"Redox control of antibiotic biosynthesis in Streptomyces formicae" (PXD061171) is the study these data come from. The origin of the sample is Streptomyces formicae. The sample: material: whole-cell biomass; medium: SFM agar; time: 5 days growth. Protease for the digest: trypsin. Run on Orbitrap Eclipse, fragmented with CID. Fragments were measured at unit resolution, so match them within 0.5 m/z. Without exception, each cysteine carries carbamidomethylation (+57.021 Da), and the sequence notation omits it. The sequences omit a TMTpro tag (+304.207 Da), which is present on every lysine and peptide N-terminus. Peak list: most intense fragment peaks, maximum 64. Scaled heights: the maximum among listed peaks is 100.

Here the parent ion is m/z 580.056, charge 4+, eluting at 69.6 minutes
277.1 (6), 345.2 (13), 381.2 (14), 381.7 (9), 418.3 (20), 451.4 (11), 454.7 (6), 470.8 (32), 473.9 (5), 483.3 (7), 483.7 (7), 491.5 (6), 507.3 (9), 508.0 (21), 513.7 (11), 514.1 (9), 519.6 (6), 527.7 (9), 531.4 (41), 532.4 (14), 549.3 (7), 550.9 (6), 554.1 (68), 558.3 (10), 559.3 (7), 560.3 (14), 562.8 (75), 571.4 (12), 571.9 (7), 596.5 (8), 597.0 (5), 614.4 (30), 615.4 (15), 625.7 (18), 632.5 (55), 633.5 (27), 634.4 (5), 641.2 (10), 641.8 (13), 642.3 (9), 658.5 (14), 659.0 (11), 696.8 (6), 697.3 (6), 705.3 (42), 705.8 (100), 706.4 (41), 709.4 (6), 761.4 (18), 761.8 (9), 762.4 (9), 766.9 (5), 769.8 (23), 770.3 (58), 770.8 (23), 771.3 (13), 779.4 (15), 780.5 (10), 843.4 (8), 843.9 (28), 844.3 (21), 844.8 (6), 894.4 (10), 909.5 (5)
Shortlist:
#1 IITFEGAYHGHNDNVLGR: 99%
Modifications: only the fixed ones | Formula: C97[13C]7H158N28[15N]2O30 | Explained intensity: 52% | Cleavages seen: 10 of 17 | Protein: Carrier domain-containing protein (KY5_2298c, A0A291Q723) | Species: Streptomyces formicae | Measured neutral mass: 2316.195 Da | Order taken from the database: G6-A7, G10-D13, N14-V15, L16-R18
Fragment matches: 345.2 is y3, 558.3 is y5, 491.5 is y9^2+, 560.3 is y10^2+, 641.8 is y11^2+, 705.8 is y13^2+, 470.8 is y13^3+, 770.3 is y14^2+, 843.9 is y15^2+, 562.8 is y15^3+, 894.4 is y16^2+, 596.5 is y16^3+, 418.3 is b1, 531.4 is b2, 632.5 is b3, 779.4 is b4, 550.9 is y10-H2O^2+, 614.4 is b3-H2O, 532.4 is b2 isotope, 615.4 is b3-H2O isotope, 633.5 is b3 isotope